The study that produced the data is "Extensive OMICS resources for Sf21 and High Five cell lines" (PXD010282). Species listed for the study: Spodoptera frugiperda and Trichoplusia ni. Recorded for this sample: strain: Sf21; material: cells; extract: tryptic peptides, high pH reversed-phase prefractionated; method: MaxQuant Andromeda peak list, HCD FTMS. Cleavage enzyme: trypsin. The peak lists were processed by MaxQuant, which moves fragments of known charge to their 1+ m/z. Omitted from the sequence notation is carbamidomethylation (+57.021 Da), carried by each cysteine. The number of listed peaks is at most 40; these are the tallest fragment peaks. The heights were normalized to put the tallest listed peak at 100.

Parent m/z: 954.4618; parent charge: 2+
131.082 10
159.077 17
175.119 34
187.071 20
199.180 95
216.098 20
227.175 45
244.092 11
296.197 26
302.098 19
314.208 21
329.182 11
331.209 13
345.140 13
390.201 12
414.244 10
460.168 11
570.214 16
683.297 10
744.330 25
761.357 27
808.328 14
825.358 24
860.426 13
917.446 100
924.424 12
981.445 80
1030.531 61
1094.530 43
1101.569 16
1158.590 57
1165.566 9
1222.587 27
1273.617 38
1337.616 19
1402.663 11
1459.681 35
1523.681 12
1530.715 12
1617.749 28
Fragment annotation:
m/z 175.119: y1
m/z 331.209: y3
m/z 825.358: y6
m/z 924.424: y7
m/z 981.445: y8
m/z 1094.530: y9
m/z 1165.566: y10
m/z 1222.587: y11
m/z 1337.616: y12
m/z 1523.681: y14
m/z 227.175: b2
m/z 314.208: b3
m/z 414.244: y4-64
m/z 761.357: y6-64
m/z 808.328: y6-17
m/z 860.426: y7-64
m/z 917.446: y8-64
m/z 1030.531: y9-64
m/z 1101.569: y10-64
m/z 1158.590: y11-64
m/z 1273.617: y12-64
m/z 1402.663: y13-64
m/z 1459.681: y14-64
m/z 1530.715: y15-64
m/z 1617.749: y16-64
m/z 296.197: b3-18
m/z 199.180: a2
m/z 131.082: internal-SA-28
m/z 159.077: internal-SA
m/z 187.071: internal-GE
m/z 216.098: internal-SAG
m/z 244.092: internal-DGA
m/z 302.098: internal-GED
m/z 329.182: internal-ISAG
m/z 345.140: internal-SAGE
Likeliest peptide: LISAGEDGALGVW[+31.9898]EM[+15.9949]GVR
Confidence: 90%
Not ruled out: nothing close
Modifications: dioxidation on W13 and oxidation on M15 | Elemental formula: C81H130N22O29S | Mass error: -0.2 ppm | Matched intensity: 93% | Observed mass: 1906.909 Da | Order taken from the database: G5-E6, W13-M15, G16-V17